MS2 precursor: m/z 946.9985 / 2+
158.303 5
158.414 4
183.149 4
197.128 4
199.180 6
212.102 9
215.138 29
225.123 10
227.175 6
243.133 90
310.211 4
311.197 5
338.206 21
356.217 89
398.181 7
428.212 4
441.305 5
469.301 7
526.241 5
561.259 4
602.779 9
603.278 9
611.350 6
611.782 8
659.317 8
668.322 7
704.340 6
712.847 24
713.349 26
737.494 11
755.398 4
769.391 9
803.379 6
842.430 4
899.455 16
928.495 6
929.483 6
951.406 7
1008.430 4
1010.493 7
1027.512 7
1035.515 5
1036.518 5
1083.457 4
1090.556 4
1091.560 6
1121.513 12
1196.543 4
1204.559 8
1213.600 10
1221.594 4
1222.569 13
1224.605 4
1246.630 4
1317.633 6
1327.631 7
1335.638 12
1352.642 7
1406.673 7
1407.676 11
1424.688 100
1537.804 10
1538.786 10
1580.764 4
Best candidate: ELLLPNWQGSGSHGLTIA
Match confidence: almost certain, 99%
Mods: none
Chemical formula: C85H133N23O26
Precursor mass error: +1.7 ppm
Matched intensity: 69%
Bonds covered: 10 of 17
Residues whose order the peaks leave open: E1-L2, G11-S12, H13-A18
Explained peaks: y6 611.350; y8 755.398; y9 842.430; y10 899.455; y11 1027.512; y12 1213.600; y13 1327.631; y14 1424.688; y14 2+ 712.847; y15 2+ 769.391; b2 243.133; b3 356.217; b4 469.301; y11-NH3 1010.493; y14-H2O 1406.673; y14-NH3 2+ 704.340; b2-H2O 225.123; b3-H2O 338.206; a2 215.138; a4 441.305; int LL-CO 199.180; int PN 212.102; int LL 227.175; int PNW 398.181; int PNWQ 526.241; y14 2+ isotope 713.349; y14-H2O isotope 1407.676

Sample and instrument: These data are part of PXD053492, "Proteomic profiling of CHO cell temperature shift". Material from Cricetulus griseus was analysed. The sample: strain: CHO-K1 (monoclonal antibody producing); material: cells; medium: SFM-II; treatment: temperature shift to 31 °C. The peptides come from proteins digested with trypsin. Mass spectrometer: Orbitrap Eclipse. Fragmentation method: HCD.